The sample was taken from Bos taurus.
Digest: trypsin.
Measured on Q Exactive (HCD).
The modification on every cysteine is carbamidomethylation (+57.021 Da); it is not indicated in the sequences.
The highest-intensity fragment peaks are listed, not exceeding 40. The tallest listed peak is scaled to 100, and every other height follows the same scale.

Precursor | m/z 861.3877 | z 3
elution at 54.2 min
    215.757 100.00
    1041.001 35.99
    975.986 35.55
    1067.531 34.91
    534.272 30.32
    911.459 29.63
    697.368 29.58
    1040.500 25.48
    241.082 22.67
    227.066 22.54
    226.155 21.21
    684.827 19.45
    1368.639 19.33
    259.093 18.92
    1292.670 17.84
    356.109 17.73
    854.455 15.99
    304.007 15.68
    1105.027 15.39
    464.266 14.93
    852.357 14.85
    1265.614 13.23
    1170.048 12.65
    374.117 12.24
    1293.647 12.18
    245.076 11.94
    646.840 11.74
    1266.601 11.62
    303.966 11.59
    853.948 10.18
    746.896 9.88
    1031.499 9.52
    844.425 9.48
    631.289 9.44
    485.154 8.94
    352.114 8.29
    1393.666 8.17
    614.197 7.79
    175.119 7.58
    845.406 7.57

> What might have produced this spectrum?
EDEEEEDDVVTPKPPIEPEEEK [almost certain]

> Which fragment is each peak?
int. PK = 226.155, b2-H2O = 227.066, int. EE-H2O = 241.082, b2 = 245.076, int. EE = 259.093, b3-H2O = 356.109, b3 = 374.117, b4-H2O = 485.154, y9 2+ = 534.272, b5-H2O = 614.197, y5 = 631.289, y11 2+ = 646.840, y12 2+ = 697.368, y13 2+ = 746.896, y15 2+ = 853.948, y15 2+ isotope = 854.455, y16 2+ = 911.459, y17 2+ = 975.986, y18-H2O 2+ = 1031.499, y18 2+ = 1040.500, y18 2+ isotope = 1041.001, y9 = 1067.531, y19 2+ = 1105.027, y11 = 1292.670

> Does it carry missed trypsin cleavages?
Missed cleavages: none.

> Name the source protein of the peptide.
Cytoplasmic dynein 1 intermediate chain 2 (DYNC1I2, Q0III3), residues 144 to 165.